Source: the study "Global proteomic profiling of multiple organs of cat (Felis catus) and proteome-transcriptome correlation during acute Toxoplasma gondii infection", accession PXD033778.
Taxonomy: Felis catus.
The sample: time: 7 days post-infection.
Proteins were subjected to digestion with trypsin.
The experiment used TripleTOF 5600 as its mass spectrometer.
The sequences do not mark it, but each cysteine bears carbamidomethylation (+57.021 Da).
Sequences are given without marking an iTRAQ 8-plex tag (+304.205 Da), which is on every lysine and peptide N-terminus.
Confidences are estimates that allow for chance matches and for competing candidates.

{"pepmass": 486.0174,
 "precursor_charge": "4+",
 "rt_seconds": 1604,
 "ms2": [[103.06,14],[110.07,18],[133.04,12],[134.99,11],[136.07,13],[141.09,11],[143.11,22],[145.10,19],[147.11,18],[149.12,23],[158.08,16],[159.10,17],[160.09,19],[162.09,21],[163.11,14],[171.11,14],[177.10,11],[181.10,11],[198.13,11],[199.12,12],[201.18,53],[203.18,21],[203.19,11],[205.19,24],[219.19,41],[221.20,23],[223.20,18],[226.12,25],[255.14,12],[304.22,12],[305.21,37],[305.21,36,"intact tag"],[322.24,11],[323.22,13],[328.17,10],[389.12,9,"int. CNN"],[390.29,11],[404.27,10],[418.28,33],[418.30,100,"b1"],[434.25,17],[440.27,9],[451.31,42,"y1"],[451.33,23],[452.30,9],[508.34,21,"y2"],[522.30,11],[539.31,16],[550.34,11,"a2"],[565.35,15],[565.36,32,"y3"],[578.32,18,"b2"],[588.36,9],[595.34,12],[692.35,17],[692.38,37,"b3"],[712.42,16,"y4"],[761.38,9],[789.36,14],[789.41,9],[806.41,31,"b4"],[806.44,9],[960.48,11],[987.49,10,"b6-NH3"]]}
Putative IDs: {"LCNNPTPQFGGK": "99%"}
PTMs: only the fixed ones
Formula: C71[13C]14H137N23[15N]2O24S
Theoretical neutral mass: 1940.0399 Da
Matched intensity: 30%
Backbone bonds with an ion: 8 of 11
Source protein: Thrombospondin 1 (THBS1, A0ABI7YQD1)
Residues: 518-529
Protein's organism: Felis catus
Residues whose order the peaks leave open: P5-Q8